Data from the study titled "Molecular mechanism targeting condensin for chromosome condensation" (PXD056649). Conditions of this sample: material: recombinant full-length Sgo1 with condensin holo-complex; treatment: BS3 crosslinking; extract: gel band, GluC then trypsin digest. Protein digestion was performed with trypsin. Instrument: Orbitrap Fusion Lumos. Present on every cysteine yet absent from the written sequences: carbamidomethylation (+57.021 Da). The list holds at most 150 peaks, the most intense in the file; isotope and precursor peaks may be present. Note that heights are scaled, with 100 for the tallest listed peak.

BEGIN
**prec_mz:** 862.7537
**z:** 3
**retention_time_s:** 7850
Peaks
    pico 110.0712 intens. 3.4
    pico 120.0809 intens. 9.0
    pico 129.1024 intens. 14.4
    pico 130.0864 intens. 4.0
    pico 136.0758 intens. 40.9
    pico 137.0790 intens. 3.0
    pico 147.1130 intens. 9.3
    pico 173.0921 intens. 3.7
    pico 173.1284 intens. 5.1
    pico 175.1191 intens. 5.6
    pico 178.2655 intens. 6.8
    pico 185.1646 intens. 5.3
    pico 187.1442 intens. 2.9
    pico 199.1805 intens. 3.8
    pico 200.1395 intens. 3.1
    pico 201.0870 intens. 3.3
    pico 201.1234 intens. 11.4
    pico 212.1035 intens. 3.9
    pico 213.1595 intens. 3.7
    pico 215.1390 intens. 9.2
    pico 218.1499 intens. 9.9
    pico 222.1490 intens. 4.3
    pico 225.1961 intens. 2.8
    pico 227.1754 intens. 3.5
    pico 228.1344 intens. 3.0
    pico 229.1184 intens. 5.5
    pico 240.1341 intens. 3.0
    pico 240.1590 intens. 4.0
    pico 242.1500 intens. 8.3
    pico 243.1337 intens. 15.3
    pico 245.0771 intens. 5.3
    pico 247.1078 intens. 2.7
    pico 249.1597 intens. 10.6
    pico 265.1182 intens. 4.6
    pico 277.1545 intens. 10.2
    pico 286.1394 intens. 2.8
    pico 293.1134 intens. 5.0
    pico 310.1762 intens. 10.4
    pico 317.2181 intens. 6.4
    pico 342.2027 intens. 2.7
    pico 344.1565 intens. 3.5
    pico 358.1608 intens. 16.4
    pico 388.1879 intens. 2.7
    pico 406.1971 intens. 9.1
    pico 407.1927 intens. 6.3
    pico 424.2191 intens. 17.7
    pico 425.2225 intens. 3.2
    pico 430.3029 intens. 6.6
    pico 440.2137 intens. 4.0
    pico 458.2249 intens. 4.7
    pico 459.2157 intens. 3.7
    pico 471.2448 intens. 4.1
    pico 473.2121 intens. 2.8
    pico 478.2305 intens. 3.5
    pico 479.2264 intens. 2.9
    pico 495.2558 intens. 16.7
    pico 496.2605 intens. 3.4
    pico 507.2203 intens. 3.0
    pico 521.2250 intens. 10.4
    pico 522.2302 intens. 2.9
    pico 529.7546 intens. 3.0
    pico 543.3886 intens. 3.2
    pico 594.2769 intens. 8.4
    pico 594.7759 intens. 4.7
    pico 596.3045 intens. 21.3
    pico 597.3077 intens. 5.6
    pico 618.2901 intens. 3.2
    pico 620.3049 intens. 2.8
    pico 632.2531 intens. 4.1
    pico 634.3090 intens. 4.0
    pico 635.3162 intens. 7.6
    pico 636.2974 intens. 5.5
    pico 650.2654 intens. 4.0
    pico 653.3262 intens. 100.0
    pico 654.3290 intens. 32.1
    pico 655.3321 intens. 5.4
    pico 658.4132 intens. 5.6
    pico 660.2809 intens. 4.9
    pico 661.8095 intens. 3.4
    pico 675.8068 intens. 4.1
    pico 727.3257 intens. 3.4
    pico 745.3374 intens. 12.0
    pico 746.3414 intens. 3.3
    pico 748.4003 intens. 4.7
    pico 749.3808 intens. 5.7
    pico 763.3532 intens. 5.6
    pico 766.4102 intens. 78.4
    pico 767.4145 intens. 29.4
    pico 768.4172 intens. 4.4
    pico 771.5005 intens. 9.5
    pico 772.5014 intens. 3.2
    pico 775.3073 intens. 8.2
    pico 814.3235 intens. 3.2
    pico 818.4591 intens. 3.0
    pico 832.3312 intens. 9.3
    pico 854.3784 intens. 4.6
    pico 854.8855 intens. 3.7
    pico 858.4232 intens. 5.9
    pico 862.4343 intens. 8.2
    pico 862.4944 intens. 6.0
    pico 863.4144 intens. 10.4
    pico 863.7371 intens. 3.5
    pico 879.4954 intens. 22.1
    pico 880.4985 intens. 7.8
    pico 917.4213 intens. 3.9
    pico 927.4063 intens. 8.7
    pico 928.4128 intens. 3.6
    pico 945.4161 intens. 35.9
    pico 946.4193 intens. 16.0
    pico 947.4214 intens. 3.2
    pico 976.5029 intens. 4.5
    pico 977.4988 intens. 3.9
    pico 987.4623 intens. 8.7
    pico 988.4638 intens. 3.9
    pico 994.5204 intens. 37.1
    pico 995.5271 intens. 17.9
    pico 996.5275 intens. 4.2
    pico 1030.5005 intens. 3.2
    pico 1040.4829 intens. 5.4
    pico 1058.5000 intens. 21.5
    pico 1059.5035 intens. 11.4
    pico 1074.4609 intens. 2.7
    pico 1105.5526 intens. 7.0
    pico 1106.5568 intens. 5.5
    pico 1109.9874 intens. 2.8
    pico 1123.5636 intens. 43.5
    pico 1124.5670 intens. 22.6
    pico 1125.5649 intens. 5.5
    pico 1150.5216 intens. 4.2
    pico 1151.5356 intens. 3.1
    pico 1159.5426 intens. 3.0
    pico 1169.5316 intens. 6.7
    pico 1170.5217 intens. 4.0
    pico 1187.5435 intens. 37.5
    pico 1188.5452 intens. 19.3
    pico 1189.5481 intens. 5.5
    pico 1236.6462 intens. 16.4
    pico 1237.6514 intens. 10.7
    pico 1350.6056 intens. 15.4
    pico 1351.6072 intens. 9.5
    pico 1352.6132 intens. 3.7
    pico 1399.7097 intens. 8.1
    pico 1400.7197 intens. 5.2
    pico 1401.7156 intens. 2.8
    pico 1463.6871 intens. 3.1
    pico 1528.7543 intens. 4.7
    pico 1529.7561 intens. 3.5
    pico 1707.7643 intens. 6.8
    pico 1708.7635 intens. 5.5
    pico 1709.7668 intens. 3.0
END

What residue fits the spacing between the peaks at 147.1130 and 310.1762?
Gap: 163.0632 | Match: tyrosine (Y) | Residue mass: 163.0633

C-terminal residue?
Residue: lysine (K).

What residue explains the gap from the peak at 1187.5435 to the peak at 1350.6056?
The two peaks differ by 163.0621; this matches tyrosine (Y), residue mass 163.0633.

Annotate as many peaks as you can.
y1-H2O at 129.1024, y1-NH3 at 130.0864, Imm-Y at 136.0758, Imm-Y iso1 at 137.0790, y1 at 147.1130, a2 at 173.0921, internal-LL-CO at 199.1805, b2 at 201.0870, internal-DI-CO at 201.1234, internal-LE-CO at 215.1390, internal-LL at 227.1754, internal-DI at 229.1184, internal-LE at 243.1337, internal-ED at 245.0771, internal-YL-CO at 249.1597, internal-EY-CO at 265.1182, internal-YL at 277.1545, internal-DGL at 286.1394, internal-EY at 293.1134, y2 at 310.1762, internal-DII at 342.2027, internal-GTAN at 344.1565, internal-LED at 358.1608, internal-LEY-H2O at 388.1879, internal-LEY at 406.1971, y3-NH3 at 407.1927, y3 at 424.2191, y3 iso1 at 425.2225, b4-H2O at 440.2137, b4 at 458.2249, internal-LEDI at 471.2448, b9²⁺ at 473.2121, y4-NH3 at 478.2305, y4 at 495.2558, y4 iso1 at 496.2605, internal-YLED at 521.2250, internal-YLED iso1 at 522.2302, b10²⁺ at 529.7546, b11²⁺ at 594.2769, b11²⁺ iso1 at 594.7759, y5 at 596.3045, y5 iso1 at 597.3077, y6-H2O at 635.3162, y6-NH3 at 636.2974, y6 at 653.3262, y6 iso1 at 654.3290, y6 iso2 at 655.3321, b6 at 660.2809, b12²⁺ at 675.8068, y7-H2O at 748.4003, y7-NH3 at 749.3808, y7 at 766.4102, y7 iso1 at 767.4145, y7 iso2 at 768.4172, b7 at 775.3073, b8-H2O at 814.3235, b8 at 832.3312, b15²⁺ at 854.3784, b15²⁺ iso1 at 854.8855, y8 at 879.4954, y8 iso1 at 880.4985, a9 at 917.4213, b9-H2O at 927.4063, b9-H2O iso1 at 928.4128, b9 at 945.4161, b9 iso1 at 946.4193, b9 iso2 at 947.4214, y9-H2O at 976.5029, y9-H2O iso1 at 977.4988, b18-NH3²⁺ at 987.4623, y9 at 994.5204, y9 iso1 at 995.5271, y9 iso2 at 996.5275, a10 at 1030.5005, b10-H2O at 1040.4829, b10 at 1058.5000, b10 iso1 at 1059.5035, y10-H2O at 1105.5526, y10-H2O iso1 at 1106.5568, y10 at 1123.5636, y10 iso1 at 1124.5670, y10 iso2 at 1125.5649, a11 at 1159.5426, b11-H2O at 1169.5316, b11 at 1187.5435, b11 iso1 at 1188.5452, b11 iso2 at 1189.5481, y11 at 1236.6462, y11 iso1 at 1237.6514, b12 at 1350.6056, b12 iso1 at 1351.6072, b12 iso2 at 1352.6132, y12 at 1399.7097, y12 iso1 at 1400.7197, y12 iso2 at 1401.7156, b13 at 1463.6871, y13 at 1528.7543, y13 iso1 at 1529.7561, b15 at 1707.7643, b15 iso1 at 1708.7635, b15 iso2 at 1709.7668

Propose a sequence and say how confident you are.
AEKESDDGLLEYLEDIIGTANYK
Confidence: almost certain